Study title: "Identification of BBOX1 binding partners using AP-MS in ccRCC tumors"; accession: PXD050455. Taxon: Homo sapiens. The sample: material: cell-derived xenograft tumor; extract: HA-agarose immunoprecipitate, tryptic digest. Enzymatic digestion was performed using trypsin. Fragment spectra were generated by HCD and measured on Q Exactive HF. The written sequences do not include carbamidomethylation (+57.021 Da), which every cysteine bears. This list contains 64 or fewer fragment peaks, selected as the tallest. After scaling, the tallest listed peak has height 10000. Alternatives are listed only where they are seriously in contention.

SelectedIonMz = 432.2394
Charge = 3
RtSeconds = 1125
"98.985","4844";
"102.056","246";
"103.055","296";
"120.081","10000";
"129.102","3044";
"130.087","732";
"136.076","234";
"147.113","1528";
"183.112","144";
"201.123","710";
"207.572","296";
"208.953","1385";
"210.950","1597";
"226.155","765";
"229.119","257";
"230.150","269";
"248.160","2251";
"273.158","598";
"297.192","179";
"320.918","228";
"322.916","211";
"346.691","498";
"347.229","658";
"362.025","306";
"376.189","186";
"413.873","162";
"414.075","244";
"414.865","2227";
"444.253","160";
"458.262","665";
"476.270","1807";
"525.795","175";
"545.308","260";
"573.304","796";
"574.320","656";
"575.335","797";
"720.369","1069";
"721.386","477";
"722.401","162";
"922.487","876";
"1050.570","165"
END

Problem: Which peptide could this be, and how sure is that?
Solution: FPKAEFVEVTK
Assignment confidence: 99%

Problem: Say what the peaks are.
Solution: 120.081: immonium F | 129.102: y(1)-H2O+ | 248.160: y(2)+ | 476.270: y(4)+ | 147.113: y(1)+ | 720.369: b(6)+ | 922.487: y(8)+ | 575.335: y(5)+ | 573.304: b(5)+ | 226.155: int(PK) | 130.087: y(1)-NH3+ | 201.123: int(VT) | 458.262: y(4)-H2O+ | 347.229: y(3)+ | 574.320: y(10)++ | 230.150: y(2)-H2O+ | 545.308: a(5)+ | 229.119: int(VE) | 102.056: immonium E | 297.192: int(PKA) | 525.795: y(9)++ | 1050.570: y(9)+ | 722.401: y(6)+ | 444.253: b(4)+ | 183.112: int(VT-H2O)

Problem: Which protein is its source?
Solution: Albumin (ALB, P02769, Bos taurus), residues 246 to 256.

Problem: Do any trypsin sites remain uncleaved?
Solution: Yes: after K3 (1 in all).